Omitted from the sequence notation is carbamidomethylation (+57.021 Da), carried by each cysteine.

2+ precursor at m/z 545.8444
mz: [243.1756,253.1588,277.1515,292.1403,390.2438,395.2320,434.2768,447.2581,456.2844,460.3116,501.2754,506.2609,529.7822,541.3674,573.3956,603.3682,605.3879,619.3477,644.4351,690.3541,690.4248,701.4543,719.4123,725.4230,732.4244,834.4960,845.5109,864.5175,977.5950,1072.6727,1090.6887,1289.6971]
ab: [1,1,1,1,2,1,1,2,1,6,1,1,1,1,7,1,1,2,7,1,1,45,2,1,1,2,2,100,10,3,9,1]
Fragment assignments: 277.1515 -> int LY, 447.2581 -> b4, 460.3116 -> y3, 573.3956 -> y4, 644.4351 -> y5, 701.4543 -> y6, 845.5109 -> b7, 864.5175 -> y7, 977.5950 -> y8, 1090.6887 -> precursor
First choice: LLYGAIK[hydroxyisobutyryl]VK
Confidence in the match: good, 90%
PTMs: hydroxyisobutyrylation on K7; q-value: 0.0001; Precursor neutral mass: 1089.674 Da; Order taken from the database: V8-K9

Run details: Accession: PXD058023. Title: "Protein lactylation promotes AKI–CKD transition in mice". Sample organism: Mus musculus. Sample conditions: material: kidney. The digest was prepared with trypsin. Measured on timsTOF Pro. Multiply charged fragments may be listed at their singly charged m/z, since the data were charge-deconvoluted.